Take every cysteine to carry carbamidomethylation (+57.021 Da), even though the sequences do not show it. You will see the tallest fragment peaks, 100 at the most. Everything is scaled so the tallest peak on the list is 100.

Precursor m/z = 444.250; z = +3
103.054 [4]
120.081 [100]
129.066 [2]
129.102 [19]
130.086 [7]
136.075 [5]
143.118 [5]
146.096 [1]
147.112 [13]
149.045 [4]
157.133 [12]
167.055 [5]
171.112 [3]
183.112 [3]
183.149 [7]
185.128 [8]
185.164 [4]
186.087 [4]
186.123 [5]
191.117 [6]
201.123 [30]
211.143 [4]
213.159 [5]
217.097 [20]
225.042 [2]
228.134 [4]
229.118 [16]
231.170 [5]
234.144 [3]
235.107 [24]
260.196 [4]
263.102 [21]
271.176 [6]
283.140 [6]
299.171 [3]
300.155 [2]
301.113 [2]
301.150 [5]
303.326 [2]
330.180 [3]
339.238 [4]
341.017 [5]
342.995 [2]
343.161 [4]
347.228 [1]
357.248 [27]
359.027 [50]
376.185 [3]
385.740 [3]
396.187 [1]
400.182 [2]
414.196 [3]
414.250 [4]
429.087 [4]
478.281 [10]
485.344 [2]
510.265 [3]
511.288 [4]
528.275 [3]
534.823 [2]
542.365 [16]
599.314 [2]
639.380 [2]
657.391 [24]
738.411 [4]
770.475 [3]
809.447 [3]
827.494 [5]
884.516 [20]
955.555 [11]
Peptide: FDLAGGIDGKPIK
Est. probability: 0.50
Not ruled out: FDLAGGLDGKPIK (0.50)
The sequence fits with Ile and with Leu.
Neutral mass: 1329.728 Da
Interpreted peaks, taking the likeliest candidate:
y1	147.112
y2	260.196
y3	357.248
y4	485.344
y5	542.365
y6	657.391
y7	770.475
y7^2	385.740
y8	827.494
y8^2	414.250
y9	884.516
y10	955.555
y10^2	478.281
y11^2	534.823
b2	263.102
b3	376.185
y1-H2O	129.102
y1-NH3	130.086
y3-H2O	339.238
y6-H2O	639.380
a2	235.107
AG internal	129.066
GI-CO internal	143.118
LA-CO internal	157.133
GI internal	171.112
PI-CO internal	183.149
LA internal	185.128
AGG internal	186.087
GK internal	186.123
DL-CO internal	201.123
PI internal	211.143
GGI internal	228.134
DL internal	229.118
LAGG internal	299.171
DLA internal	300.155
DGK internal	301.150
GGID internal	343.161
imm F	120.081

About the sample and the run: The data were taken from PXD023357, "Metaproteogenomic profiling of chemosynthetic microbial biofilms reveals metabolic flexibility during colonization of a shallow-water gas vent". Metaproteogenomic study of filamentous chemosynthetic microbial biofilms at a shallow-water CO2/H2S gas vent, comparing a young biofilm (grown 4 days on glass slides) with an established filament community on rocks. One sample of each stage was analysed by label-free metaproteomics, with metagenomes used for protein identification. The sample: organism: microbial mat metagenome (Epsilon- and Gammaproteobacteria); material: filamentous microbial biofilm; setting: shallow-water marine gas vent, about 3 m depth; extract: total protein, Laemmli buffer and urea, in-gel trypsin digest; method: label-free nanoLC-MS/MS, C18, Q Exactive HF, data-dependent acquisition. The peptides result from digestion with trypsin.